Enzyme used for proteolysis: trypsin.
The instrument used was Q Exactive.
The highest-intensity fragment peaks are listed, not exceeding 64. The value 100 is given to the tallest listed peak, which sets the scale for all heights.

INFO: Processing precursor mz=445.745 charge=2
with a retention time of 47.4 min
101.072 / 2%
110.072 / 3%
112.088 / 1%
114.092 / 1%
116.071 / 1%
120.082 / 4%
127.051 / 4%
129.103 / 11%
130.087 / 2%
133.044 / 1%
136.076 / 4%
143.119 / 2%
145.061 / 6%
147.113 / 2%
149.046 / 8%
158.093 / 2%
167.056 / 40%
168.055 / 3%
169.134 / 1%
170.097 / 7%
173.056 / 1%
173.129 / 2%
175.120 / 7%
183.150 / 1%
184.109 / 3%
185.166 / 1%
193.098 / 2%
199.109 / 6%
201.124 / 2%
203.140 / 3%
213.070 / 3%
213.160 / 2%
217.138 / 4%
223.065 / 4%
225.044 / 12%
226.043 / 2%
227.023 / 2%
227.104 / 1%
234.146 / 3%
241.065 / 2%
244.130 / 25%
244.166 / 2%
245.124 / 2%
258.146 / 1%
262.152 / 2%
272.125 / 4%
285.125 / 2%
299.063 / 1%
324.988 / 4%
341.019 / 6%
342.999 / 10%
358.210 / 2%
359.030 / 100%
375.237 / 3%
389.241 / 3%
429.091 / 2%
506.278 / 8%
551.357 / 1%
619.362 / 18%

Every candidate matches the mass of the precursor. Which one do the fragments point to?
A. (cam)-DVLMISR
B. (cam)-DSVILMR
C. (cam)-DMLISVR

A. Matched b and y ion counts: 7 for A, 2 for B and 2 for C.

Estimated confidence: very likely
Peaks accounted for: 244.130 is a2, 619.362 is y5, 506.278 is y4, 175.120 is y1, 145.061 is a1, 272.125 is b2, 375.237 is y3, 158.093 is y1-NH3, 358.210 is y3-NH3, 262.152 is y2, 245.124 is y2-NH3, 173.056 is b1, 112.088 is imm. R-NH3